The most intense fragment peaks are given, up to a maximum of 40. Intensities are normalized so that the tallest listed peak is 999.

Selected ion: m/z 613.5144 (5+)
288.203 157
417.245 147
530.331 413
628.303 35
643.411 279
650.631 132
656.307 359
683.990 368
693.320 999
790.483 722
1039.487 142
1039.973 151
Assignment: RQDLDVLC(cam)EHGIGHFDGQPVFLLELR (very likely, 90%)
Bond coverage: 8 of 25
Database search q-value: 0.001
From protein: NAD-capped RNA hydrolase NudC (nudC, Q88FQ8)
Order taken from the database: R1-D5, V6-G17, P19-V20, L25-R26
Ion assignments:
288.203 157 y2
417.245 147 y3
530.331 413 y4
628.303 35 b5
643.411 279 y5
650.631 132 b17^3
656.307 359 n/a
683.990 368 n/a
693.320 999 b18^3
790.483 722 y6
1039.487 142 b18^2
1039.973 151 n/a

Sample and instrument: The sample material stems from Pseudomonas putida KT2440. Recorded for this sample: strain: PaW85 (KT2440 isogenic); material: whole cells; genotype: truA deletion; medium: M9 glucose + casamino acids; time: mid-log phase. Digest: trypsin. Measured on LTQ Orbitrap XL.